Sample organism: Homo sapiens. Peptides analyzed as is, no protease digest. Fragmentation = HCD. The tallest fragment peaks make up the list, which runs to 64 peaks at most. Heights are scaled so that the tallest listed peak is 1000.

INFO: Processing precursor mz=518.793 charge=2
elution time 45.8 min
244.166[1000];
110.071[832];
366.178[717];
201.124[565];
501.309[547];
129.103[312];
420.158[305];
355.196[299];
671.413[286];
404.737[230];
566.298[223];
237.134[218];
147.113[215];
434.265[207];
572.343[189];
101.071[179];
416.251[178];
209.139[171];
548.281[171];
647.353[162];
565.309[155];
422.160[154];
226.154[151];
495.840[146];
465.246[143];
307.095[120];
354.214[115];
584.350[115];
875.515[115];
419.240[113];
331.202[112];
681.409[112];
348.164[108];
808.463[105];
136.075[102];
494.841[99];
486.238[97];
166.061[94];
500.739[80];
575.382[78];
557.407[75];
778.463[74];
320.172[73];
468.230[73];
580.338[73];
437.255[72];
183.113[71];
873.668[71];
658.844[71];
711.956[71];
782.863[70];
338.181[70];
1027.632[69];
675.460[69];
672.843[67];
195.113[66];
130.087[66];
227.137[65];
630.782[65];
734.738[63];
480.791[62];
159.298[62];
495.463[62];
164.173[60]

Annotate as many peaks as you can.
244.166 (y(2)), 110.071 (Imm-H), 366.178 (b(3)), 201.124 (a(2)), 129.103 (y(1)-H2O), 355.196 (y(3)-NH3), 671.413 (y(6)), 404.737 (y(7)^2+), 566.298 (b(5)), 237.134 (int HV), 147.113 (y(1)), 572.343 (y(5)), 101.071 (Imm-Q), 209.139 (int HV-CO), 548.281 (b(5)-H2O), 647.353 (b(6)-H2O), 226.154 (y(2)-H2O), 465.246 (b(4)), 354.214 (y(3)-H2O), 348.164 (b(3)-H2O), 808.463 (y(7)), 338.181 (a(3)), 130.087 (y(1)-NH3), 227.137 (y(2)-NH3)

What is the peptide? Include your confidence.
DIHVTVQPK (very high, 99%)

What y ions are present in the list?
y1, y2, y5, y6 and y7.

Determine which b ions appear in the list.
b3, b4 and b5.